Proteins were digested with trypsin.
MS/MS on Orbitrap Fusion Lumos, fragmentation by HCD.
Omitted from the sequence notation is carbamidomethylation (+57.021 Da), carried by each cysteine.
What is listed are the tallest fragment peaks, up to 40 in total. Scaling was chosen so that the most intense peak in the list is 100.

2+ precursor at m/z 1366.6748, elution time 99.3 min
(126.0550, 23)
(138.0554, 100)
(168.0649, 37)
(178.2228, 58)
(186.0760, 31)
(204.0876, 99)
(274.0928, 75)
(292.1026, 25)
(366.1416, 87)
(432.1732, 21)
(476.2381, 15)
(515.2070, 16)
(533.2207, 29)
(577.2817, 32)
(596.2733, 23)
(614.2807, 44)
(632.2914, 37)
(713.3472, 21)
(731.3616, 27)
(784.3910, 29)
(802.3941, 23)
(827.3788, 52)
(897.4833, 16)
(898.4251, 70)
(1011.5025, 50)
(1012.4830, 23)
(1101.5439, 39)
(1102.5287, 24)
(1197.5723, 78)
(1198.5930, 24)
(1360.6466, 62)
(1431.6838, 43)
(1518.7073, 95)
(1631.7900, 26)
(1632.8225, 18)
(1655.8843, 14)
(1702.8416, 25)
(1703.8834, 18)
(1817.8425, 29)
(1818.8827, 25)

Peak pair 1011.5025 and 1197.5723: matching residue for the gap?
Difference 186.0698, in line with tryptophan (W) (residue mass 186.0793).

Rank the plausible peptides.
STQDTVVALDALSAYWIASYTAEEK
Match confidence: firm, 99%

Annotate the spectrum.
{"y4": 476.2381, "y5": 577.2817, "y7": 827.3788, "y8": 898.4251, "y9": 1011.5025, "y10": 1197.5723, "y11": 1360.6466, "y12": 1431.6838, "y13": 1518.7073, "y14": 1631.7900, "y15": 1702.8416, "y16": 1817.8425, "b4": 432.1732, "b5": 533.2207, "b6": 632.2914, "b7": 731.3616, "b8": 802.3941, "b11": 1101.5439, "b5-H2O": 515.2070, "b6-H2O": 614.2807, "b7-H2O": 713.3472, "b8-H2O": 784.3910, "b9-H2O": 897.4833, "b10-H2O": 1012.4830}

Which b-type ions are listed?
b4, b5, b6, b7, b8 and b11.

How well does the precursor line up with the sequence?
Against the calculated m/z of 1366.6687, the error is +4.5 ppm.